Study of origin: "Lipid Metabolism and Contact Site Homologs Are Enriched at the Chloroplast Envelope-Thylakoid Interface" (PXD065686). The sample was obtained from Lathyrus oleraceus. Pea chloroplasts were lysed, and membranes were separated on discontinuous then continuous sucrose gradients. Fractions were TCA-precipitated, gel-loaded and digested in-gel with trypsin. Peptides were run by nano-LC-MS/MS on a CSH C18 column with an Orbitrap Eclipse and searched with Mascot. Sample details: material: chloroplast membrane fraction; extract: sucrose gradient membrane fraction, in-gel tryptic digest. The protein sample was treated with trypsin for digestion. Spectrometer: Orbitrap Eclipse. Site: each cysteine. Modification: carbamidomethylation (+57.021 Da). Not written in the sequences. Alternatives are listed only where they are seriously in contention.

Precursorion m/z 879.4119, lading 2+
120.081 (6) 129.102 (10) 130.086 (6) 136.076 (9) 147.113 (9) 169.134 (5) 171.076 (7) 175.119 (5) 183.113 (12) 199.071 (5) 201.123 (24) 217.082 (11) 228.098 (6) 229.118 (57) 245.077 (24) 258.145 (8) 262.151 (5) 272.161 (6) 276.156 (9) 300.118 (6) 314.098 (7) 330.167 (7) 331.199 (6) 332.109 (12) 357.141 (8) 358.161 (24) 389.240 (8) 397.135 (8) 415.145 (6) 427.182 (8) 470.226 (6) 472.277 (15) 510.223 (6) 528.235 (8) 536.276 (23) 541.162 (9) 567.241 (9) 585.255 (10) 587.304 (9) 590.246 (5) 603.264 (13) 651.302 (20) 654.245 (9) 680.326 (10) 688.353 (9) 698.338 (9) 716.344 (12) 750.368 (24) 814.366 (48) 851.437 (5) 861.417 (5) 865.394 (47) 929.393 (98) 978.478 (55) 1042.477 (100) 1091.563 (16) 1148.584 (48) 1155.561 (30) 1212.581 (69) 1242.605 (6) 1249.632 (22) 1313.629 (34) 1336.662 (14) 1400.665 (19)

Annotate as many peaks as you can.
y(1) (147.113), y(2) (276.156), y(3) (389.240), y(4) (536.276), y(5) (651.302), y(6) (814.366), y(7) (929.393), y(8) (1042.477), y(9) (1155.561), y(10) (1212.581), y(11) (1313.629), y(12) (1400.665), b(2) (229.118), b(3) (358.161), b(6) (603.264), b(7) (716.344), y(1)-H2O (129.102), y(1)-NH3 (130.086), y(2)-H2O (258.145), y(4)-CH4SO (472.277), y(5)-CH4SO (587.304), y(6)-CH4SO (750.368), y(7)-CH4SO (865.394), y(8)-CH4SO (978.478), y(9)-CH4SO (1091.563), y(10)-CH4SO (1148.584), y(11)-CH4SO (1249.632), y(12)-CH4SO (1336.662), b(4)-H2O (427.182), b(5)-H2O (528.235), b(6)-H2O (585.255), b(7)-H2O (698.338), a(2) (201.123), a(3) (330.167), a(7) (688.353), int(ES-H2O) (199.071), int(ES) (217.082), int(DE) (245.077), int(TGL) (272.161), int(DES-H2O) (314.098), int(DES) (332.109), int(DYDM[+15.9949]) (541.162), imm Y (136.076)

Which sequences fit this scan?
- LDESTGLIDYDM[+15.9949]LEK, 99%

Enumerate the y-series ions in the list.
y1, y2, y3, y4, y5, y6, y7, y8, y9, y10, y11 and y12.

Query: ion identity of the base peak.
m/z 1042.477 is identified as y(8), representing the last 8 residues (IDYDMLEK), charge 1+.